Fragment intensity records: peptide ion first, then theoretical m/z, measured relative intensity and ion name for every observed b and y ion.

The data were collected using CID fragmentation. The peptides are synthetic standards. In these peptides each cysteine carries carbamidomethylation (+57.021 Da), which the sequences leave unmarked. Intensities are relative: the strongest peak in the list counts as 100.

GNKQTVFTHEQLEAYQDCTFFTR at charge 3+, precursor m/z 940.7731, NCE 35
265.140 1 b5^2
276.167 4 y2
300.167 2 b3
336.179 1 y5^2
388.208 1 b7^2
416.195 1 y6^2
423.235 18 y3
428.225 7 b4
507.262 3 b9^2
529.273 8 b5
537.737 3 y8^2
570.303 23 y4
619.269 11 y9^2
628.341 19 b6
635.812 19 b11^2
671.351 34 y5
692.354 29 b12^2
719.309 7 y11^2
756.876 81 b13^2
775.410 25 b7
775.851 25 y12^2
792.394 88 b14^2
831.382 69 y6
839.880 6 y13^2
873.926 97 b15^2
876.457 20 b8
904.401 18 y14^2
946.409 36 y7
972.931 20 y15^2
995.469 49 b17^2
1013.516 14 b9
1023.455 30 y16^2
1074.467 100 y8
1075.484 72 b18^2
1096.989 63 y17^2
1126.008 27 b19^2
1142.559 10 b10
1146.523 25 y18^2
1197.047 58 y19^2
1199.542 29 b20^2
1237.531 85 y9
1261.076 41 y20^2
1270.617 10 b11
1273.076 12 b21^2
1308.568 67 y10
1323.600 18 b22^2
1383.702 8 b12
1437.610 31 y11
1512.744 5 b13
1550.694 10 y12
1583.781 5 b14
1678.753 5 y13
1746.845 3 b15
1807.796 3 y14
1944.854 1 y15

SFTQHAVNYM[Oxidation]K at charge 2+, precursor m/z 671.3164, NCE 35
235.108 10 b2
294.148 12 y2
301.140 1 b5^2
336.155 7 b3
371.184 1 y6^2
386.193 1 b7^2
439.713 11 y7^2
443.214 1 b8^2
457.212 22 y3
464.214 4 b4
503.742 6 y8^2
524.746 7 b9^2
554.266 100 y9^2
571.254 57 y4
598.264 10 b10^2
601.273 36 b5
627.800 7 y10^2
672.310 1 b6
741.360 67 y6
771.378 61 b7
878.419 89 y7
885.421 28 b8
1006.477 15 y8
1048.485 26 b9
1107.525 14 y9
1195.520 24 b10
1254.594 1 y10

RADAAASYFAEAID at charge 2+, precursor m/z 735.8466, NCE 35
228.146 1 b2
247.129 2 y2
318.166 1 y3
322.162 1 b7^2
343.172 1 b3
414.210 1 b4
447.209 1 y4
477.227 1 b9^2
485.247 2 b5
512.746 2 b10^2
518.246 1 y5
556.284 4 b6
577.267 19 b11^2
612.786 100 b12^2
643.316 3 b7
665.314 4 y6
669.328 91 b13^2
806.379 5 b8
828.377 2 y7
915.409 2 y8
953.448 5 b9
986.447 1 y9
1024.485 5 b10
1057.484 1 y10
1128.521 1 y11
1153.527 8 b11
1224.564 19 b12
1243.548 1 y12
1314.585 1 y13
1337.648 1 b13

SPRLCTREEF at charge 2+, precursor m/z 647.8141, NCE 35
185.092 1 b2
295.129 4 y2
307.658 2 b5^2
341.164 9 y5^2
341.193 9 b3
358.181 2 b6^2
421.179 5 y6^2
424.171 2 y3
436.232 31 b7^2
454.277 7 b4
500.753 41 b8^2
555.772 64 y8^2
565.275 100 b9^2
580.273 5 y4
604.298 20 y9^2
614.308 19 b5
681.320 14 y5
715.356 7 b6
841.351 18 y6
871.457 4 b7
954.435 40 y7
1000.499 4 b8
1110.536 3 y8
1129.542 2 b9

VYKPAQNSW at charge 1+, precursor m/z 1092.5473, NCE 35
391.234 1 b3
406.172 1 y3
488.287 3 b4
534.231 4 y4
559.324 4 b5
605.268 1 y5
687.382 9 b6
702.321 100 y6
801.425 8 b7
830.416 39 y7
888.457 12 b8
993.479 3 y8

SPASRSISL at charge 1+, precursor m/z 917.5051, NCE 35
256.129 3 b3
332.218 3 y3
343.161 8 b4
419.250 2 y4
499.262 91 b5
575.351 13 y5
586.294 65 b6
662.383 42 y6
699.378 37 b7
733.420 53 y7
786.410 100 b8
830.473 13 y8

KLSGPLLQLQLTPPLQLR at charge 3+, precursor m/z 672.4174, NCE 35
242.150 3 b5^2
242.186 3 b2
265.176 1 y4^2
288.203 1 y2
313.703 3 y5^2
329.218 2 b3
355.234 3 b7^2
362.229 34 y6^2
386.240 2 b4
412.753 10 y7^2
416.262 3 y3
419.263 2 b8^2
469.295 3 y8^2
475.805 5 b9^2
483.293 4 b5
529.346 7 y4
533.324 5 y9^2
539.835 17 b10^2
589.866 14 y10^2
596.377 29 b6
626.398 22 y5
646.900 92 b12^2
695.427 3 b13^2
709.461 11 b7
710.438 6 y12^2
723.451 100 y6
743.953 2 b14^2
766.980 2 y13^2
800.495 4 b15^2
824.499 31 y7
837.519 11 b8
844.017 5 y15^2
864.525 5 b16^2
887.533 5 y16^2
937.583 10 y8
950.603 11 b9
1065.641 3 y9
1078.662 6 b10
1178.726 1 y10
1191.746 3 b11
1292.794 9 b12
1599.983 1 b15
1630.005 1 y14

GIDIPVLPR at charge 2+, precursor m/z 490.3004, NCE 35
171.113 3 b2
175.119 1 y1
272.172 4 y2
286.140 11 b3
291.192 1 y5^2
347.734 2 y6^2
385.256 2 y3
399.224 53 b4
405.248 1 y7^2
461.790 1 y8^2
484.324 1 y4
496.277 1 b5
581.377 100 y5
595.345 1 b6
694.461 3 y6
708.429 4 b7
805.482 1 b8
809.488 12 y7

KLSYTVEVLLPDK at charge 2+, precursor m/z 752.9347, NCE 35
242.186 4 b2
262.140 6 y2
329.218 2 b3
359.193 75 y3
407.239 1 y7^2
411.224 1 b7^2
460.758 1 b8^2
472.277 29 y4
492.282 5 b4
517.300 1 b9^2
585.361 10 y5
593.329 4 b5
622.368 1 b11^2
632.345 1 y11^2
679.882 3 b12^2
684.429 11 y6
688.887 1 y12^2
692.398 9 b6
813.472 16 y7
821.440 8 b7
912.540 14 y8
920.509 13 b8
1013.588 22 y9
1033.593 35 b9
1146.677 100 b10
1176.651 14 y10
1243.730 2 b11
1263.683 58 y11
1358.757 9 b12
1376.767 32 y12